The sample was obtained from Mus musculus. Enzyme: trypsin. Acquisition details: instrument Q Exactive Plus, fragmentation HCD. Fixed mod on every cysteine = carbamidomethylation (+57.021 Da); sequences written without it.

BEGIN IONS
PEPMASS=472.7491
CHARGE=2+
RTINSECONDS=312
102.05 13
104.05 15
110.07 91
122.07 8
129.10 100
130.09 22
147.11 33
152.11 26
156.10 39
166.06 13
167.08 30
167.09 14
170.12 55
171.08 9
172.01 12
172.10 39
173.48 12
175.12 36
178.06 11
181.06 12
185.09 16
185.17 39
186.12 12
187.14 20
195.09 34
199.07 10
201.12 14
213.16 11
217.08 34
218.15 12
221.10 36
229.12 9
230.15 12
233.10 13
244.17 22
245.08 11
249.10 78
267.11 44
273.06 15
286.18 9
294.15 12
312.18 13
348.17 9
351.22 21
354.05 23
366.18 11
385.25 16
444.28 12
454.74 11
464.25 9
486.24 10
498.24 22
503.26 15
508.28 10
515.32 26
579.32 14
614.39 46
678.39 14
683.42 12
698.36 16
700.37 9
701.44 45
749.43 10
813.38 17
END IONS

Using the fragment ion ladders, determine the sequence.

The neutral mass calculated from the precursor m/z 472.7491 and charge 2+ is 943.484 Da.

We read the y series from the C-terminus, starting from water plus a proton (19.018):
y1 147.11: +128.09 = K
y2 294.15: +147.04 = M(+15.99)
y(n) 508.28: +214.13 = a mass that would fit L/I + T
y(n) 579.32: +71.04 = A
y(n) 678.39: +99.07 = V
The gap from the last y ion to the whole peptide (MH+) is 266.10, which corresponds to a mass that would fit E + H

In the b series, reading runs from the N-terminus and begins at a proton (1.007):
b2 267.11: +266.10 = a mass that would fit E + H
b3 366.18: +99.07 = V

From these steps alone: [266.10]VA[214.13]M[Oxidation]K.

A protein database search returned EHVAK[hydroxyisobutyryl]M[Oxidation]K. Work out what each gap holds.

- EH: calculated 266.102, observed 266.10
- K[hydroxyisobutyryl]: calculated 214.132, observed 214.13
Its calculated mass is 943.480 Da, and the precursor gives 943.484.

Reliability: 0.90
Fragment matches: 129.10 [y1-H2O], 110.07 [imm. H], 249.10 [b2-H2O], 614.39 [y5-CH4SO], 267.11 [b2], 147.11 [y1], 515.32 [y4-CH4SO], 130.09 [y1-NH3], 385.25 [internal-VAK[hydroxyisobutyryl]], 104.05 [imm. M], 678.39 [y5], 579.32 [y4], 102.05 [a1], 294.15 [y2], 230.15 [y2-CH4SO], 444.28 [y3-CH4SO], 366.18 [b3], 508.28 [y3], 348.17 [b3-H2O]